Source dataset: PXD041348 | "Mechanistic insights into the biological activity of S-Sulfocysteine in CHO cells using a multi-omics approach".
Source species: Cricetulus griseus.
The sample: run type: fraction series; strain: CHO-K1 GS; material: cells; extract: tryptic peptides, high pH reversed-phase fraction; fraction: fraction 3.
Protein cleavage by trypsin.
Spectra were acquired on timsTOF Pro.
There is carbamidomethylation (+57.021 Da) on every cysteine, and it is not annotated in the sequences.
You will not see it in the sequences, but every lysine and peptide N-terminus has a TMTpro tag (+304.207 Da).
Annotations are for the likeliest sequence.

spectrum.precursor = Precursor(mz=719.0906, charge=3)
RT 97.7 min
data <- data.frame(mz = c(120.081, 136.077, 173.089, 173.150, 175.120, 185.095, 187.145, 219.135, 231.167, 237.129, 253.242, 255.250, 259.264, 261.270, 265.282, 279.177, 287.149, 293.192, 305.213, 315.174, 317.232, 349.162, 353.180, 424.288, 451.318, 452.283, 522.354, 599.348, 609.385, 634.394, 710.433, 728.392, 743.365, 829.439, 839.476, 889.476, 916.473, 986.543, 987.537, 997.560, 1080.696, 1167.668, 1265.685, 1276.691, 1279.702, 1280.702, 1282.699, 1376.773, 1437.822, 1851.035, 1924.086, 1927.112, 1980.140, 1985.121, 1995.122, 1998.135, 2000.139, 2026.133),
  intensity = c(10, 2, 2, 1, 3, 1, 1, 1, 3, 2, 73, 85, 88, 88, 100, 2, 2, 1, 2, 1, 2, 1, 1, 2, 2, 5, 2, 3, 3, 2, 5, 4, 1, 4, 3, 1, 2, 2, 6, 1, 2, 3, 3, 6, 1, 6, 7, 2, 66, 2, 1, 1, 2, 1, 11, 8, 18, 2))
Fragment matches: y1 +R at 175.120; y8 at 889.476; b4 at 1080.696; b12-17 at 1851.035; whole tag at 305.213
Peptide call: KITESVAETAQTIR [possible, 60%]
Observed mass: 2154.250 Da
Likely co-fragmented peptide: FFETSAK (2+, m/z 719.41): y1 at 451.318; y2 at 522.354; b2 at 599.348; y3 at 609.385; y4 at 710.433; b3 at 728.392; b4 at 829.439; y5 at 839.476; b5 at 916.473; y6 at 986.543